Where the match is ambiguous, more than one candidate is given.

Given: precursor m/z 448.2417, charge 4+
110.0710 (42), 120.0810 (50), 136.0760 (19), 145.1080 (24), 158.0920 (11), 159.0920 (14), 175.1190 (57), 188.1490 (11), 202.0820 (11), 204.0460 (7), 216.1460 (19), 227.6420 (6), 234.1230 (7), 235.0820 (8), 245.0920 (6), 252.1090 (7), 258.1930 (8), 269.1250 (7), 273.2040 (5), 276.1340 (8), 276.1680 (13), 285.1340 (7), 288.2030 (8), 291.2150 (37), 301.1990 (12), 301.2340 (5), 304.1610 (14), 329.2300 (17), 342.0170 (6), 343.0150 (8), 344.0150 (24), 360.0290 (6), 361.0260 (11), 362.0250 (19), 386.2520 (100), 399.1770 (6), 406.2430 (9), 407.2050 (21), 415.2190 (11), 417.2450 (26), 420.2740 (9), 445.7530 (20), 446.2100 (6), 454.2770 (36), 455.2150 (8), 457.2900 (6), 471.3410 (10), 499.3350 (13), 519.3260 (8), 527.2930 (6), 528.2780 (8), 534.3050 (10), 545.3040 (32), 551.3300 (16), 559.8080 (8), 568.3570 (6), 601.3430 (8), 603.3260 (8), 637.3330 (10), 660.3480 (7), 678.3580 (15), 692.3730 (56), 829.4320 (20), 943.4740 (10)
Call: (itraq4)-ALGISNFNHFQIER
Posterior probability: 99%
Modified residues: an iTRAQ 4-plex tag on the N-terminus | Precursor mass error: -0.9 ppm | From protein: Aldo-keto reductase family 1 member B7 (Akr1b7, P21300) | Measured neutral mass: 1788.938 Da | Residues whose order the peaks leave open: S5-F7
Assignments: 175.1190 (y1 +R); 304.1610 (y2 +E); 417.2450 (y3 +I); 545.3040 (y4 +Q); 692.3730 (y5 +F); 829.4320 (y6 +H); 415.2190 (y6++); 943.4740 (y7 +N); 216.1460 (b1 +(itraq4)-A); 329.2300 (b2 +L); 386.2520 (b3 +G); 499.3350 (b4 +I); 158.0920 (y1-NH3); 527.2930 (y4-H2O); 528.2780 (y4-NH3); 568.3570 (b5-H2O); 678.3580 (b11-H2O++); 188.1490 (a1); 301.2340 (a2); 471.3410 (a4); 202.0820 (internal SN); 252.1090 (internal NH); 276.1340 (internal FQ); 285.1340 (internal HF); 399.1770 (internal FNH); 110.0710 (H immonium); 120.0810 (F immonium); 145.1080 (cleaved tag)

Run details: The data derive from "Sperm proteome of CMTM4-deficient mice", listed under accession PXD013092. Sampled organism(s): Mus musculus. Sample conditions: material: sperm; itraq mix: Cmtm4 knockout and wild type. Digestion: trypsin. Run on Q Exactive.